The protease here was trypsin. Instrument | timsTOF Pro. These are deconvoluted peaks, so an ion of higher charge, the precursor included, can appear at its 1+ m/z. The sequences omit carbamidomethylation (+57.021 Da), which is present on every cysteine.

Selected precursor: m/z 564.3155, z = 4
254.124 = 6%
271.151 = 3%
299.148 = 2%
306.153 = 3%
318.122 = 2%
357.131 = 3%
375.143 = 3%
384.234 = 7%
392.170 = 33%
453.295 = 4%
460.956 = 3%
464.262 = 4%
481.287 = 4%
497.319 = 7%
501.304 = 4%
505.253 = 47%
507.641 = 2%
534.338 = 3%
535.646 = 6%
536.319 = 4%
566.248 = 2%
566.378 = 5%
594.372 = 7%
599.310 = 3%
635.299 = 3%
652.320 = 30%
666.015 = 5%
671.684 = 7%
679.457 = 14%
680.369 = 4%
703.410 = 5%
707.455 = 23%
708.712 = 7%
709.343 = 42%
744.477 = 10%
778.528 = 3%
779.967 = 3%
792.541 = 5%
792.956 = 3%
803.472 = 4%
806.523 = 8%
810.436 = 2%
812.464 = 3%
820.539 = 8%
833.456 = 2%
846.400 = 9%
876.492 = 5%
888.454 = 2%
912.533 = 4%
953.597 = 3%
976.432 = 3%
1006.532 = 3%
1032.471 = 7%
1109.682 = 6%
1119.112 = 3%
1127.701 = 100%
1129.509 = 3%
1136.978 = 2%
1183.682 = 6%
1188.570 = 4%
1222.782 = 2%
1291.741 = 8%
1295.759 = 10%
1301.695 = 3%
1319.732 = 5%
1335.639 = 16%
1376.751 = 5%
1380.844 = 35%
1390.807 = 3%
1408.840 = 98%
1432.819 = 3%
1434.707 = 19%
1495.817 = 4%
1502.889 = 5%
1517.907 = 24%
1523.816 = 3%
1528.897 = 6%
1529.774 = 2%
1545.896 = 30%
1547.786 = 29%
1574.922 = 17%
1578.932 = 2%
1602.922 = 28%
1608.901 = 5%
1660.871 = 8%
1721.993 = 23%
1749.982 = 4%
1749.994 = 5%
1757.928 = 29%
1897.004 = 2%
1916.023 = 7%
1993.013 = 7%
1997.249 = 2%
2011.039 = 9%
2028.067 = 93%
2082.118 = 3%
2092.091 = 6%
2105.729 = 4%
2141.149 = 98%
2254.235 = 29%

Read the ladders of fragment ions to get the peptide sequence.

With m/z 564.3155 and charge 4+, the precursor has a neutral mass of 2253.233 Da.

y series, C-terminal residue first, counted from water plus a proton (19.018):
y? 392.170: +373.152 = a gap that this step does not resolve
y? 505.253: +113.083 = L/I
y? 652.320: +147.067 = F
y? 709.343: +57.023 = G
y? 846.400: +137.057 = H
y? 1032.471: +186.071 = a gap consistent with W, or A + D, or E + G
y? 1188.570: +156.099 = R
y? 1335.639: +147.069 = F
y? 1434.707: +99.068 = V
y? 1547.786: +113.079 = L/I
y? 1660.871: +113.085 = L/I
y? 1757.928: +97.057 = P
y? 2028.067: +270.139 = a gap consistent with N + R
y? 2141.149: +113.082 = L/I
Intact peptide (MH+) less the final y ion: 113.09 = L/I

b ions in order from the N-terminus, measured from a proton (1.007):
b? 497.319: +496.312 = a gap that this step does not resolve
b? 594.372: +97.053 = P
b? 707.455: +113.083 = L/I
b? 820.539: +113.084 = L/I
b? 1222.782: +402.243 = a gap that this step does not resolve
b? 1408.840: +186.058 = a gap consistent with A + D, or E + G
b? 1545.896: +137.056 = H
b? 1602.922: +57.026 = G
b? 1749.994: +147.072 = F

These singly charged ions give only part of the sequence: LL[gap 270.139]PLLVFR[gap 186.058]HGFL[gap 373.152]. Any L could be I.

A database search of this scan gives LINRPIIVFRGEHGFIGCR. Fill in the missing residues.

NR weighs 270.144, for the gap of 270.139.
GE weighs 186.064, for the gap of 186.058.
GC[Carbamidomethyl]R weighs 373.153, for the gap of 373.152.
The peptide's calculated mass is 2253.232 Da.

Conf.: 99%
Assigned peaks: 271.15 is int(NR), 318.12 is y2-NH3, 375.14 is y3-NH3, 384.23 is int(INR), 392.17 is y3, 481.29 is int(INRP), 497.32 is b4, 505.25 is y4, 566.38 is a5, 594.37 is b5, 635.30 is y5-NH3, 652.32 is y5, 679.46 is a6, 707.46 is b6, 709.34 is y6, 792.54 is a7, 792.96 is b14-H2O(2+), 820.54 is b7, 846.40 is y7, 1032.47 is y9, 1188.57 is y10, 1222.78 is b10, 1335.64 is y11, 1380.84 is a12, 1408.84 is b12, 1434.71 is y12, 1517.91 is a13, 1529.77 is y13-H2O, 1545.90 is b13, 1547.79 is y13, 1574.92 is a14, 1602.92 is b14, 1660.87 is y14, 1721.99 is a15, 1749.99 is b15, 1757.93 is y15, 1897.00 is y16-NH3, 2011.04 is y17-NH3, 2028.07 is y17, 2141.15 is y18, 2254.24 is parent